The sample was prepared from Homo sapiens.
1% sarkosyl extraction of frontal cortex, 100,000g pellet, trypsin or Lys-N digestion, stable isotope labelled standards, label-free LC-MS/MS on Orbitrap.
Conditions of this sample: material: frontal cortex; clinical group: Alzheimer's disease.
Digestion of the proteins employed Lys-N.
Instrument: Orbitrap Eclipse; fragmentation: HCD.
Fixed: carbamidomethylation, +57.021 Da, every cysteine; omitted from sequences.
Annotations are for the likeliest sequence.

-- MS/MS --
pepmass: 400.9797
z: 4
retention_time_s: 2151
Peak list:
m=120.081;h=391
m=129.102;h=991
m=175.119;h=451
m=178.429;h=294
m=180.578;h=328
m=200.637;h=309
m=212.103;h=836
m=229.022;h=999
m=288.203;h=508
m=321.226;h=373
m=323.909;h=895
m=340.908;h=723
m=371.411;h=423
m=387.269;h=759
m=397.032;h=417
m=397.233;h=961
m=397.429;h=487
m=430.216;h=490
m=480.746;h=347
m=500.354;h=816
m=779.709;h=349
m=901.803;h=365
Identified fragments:
175.12: y1
288.20: y2
387.27: y3
500.35: y4
129.10: b2(2+)
430.22: b8(2+)
Rank 1: KKTSGNQDEILVIR
Confidence in the match: 90%
PTMs: none
Chemical formula: C68H121N21O23
Theoretical neutral mass: 1599.8944 Da
Precursor mass error: -2.9 ppm
Source protein: Dynamin-1 (DNM1, Q05193)
Species: Homo sapiens
Observed mass: 1599.890 Da